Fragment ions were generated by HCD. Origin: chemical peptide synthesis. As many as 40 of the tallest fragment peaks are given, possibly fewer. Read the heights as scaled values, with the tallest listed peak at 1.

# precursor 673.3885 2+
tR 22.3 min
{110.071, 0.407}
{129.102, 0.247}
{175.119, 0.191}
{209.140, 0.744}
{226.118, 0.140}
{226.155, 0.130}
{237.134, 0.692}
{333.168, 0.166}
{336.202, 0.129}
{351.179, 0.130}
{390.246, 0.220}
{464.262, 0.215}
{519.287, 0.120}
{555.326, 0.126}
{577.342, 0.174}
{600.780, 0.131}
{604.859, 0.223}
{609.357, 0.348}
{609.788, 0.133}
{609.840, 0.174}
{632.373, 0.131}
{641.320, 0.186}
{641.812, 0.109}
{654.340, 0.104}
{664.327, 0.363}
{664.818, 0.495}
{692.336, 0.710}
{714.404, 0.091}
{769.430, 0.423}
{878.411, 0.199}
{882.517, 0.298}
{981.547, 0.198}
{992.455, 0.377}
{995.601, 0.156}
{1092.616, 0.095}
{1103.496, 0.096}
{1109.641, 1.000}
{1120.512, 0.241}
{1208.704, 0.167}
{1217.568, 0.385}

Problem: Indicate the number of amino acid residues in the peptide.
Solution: Residues: 11.

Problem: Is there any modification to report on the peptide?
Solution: Modifications to report: none.

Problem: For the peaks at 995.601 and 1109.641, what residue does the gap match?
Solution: Subtraction gives 114.040, which matches the residue mass of asparagine (N) (114.043).

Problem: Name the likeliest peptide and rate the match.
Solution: HVNLLHIESRK
ID confidence: very high

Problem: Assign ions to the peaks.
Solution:
390.246,y3
519.287,y4
632.373,y5
769.430,y6
882.517,y7
995.601,y8
1109.641,y9
555.326,y9^2+
1208.704,y10
604.859,y10^2+
237.134,b2
351.179,b3
464.262,b4
577.342,b5
714.404,b6
129.102,y1-H2O
1092.616,y9-NH3
333.168,b3-H2O
209.140,a2
110.071,H immonium

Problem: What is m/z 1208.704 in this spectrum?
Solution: m/z 1208.704 = y10; the last 10 residues (VNLLHIESRK), charge 1+.

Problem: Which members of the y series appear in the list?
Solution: y3, y4, y5, y6, y7, y8, y9 and y10.

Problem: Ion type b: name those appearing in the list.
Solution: b2, b3, b4, b5 and b6.